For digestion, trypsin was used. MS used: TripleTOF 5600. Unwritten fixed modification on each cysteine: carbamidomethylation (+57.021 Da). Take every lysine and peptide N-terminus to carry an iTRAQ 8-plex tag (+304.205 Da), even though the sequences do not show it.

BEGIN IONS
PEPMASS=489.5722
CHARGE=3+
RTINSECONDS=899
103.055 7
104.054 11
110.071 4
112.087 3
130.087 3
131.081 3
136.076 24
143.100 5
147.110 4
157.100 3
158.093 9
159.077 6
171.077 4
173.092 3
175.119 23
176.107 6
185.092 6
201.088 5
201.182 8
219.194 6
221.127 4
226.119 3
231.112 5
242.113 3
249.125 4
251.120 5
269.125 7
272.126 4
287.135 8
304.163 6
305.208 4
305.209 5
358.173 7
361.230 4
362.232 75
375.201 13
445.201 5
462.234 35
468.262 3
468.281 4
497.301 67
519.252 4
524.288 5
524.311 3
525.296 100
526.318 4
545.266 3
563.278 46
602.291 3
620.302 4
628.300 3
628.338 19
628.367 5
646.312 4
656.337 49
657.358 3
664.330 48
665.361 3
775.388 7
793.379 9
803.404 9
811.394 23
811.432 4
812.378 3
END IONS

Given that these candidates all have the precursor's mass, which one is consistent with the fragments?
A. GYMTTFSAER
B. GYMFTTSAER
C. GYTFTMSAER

Candidate B, GYMFTTSAER.

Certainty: almost certain, 99%
Identified fragments:
525.296 b2
362.232 b1
497.301 a2
656.337 b3
664.330 y6
563.278 y5
462.234 y4
136.076 immonium Y
811.394 y7
175.119 y1
628.338 a3
375.201 y3
104.054 immonium M
793.379 y7-H2O
158.093 y1-NH3
803.404 b4
287.135 y2-NH3
358.173 y3-NH3
304.163 y2
159.077 SA internal
231.112 FT-H2O internal
201.088 AE internal
445.201 y4-NH3
646.312 y6-H2O
221.127 FT-CO internal
249.125 FT internal
173.092 AE-CO internal
131.081 SA-CO internal
112.087 immonium R-NH3
545.266 y5-H2O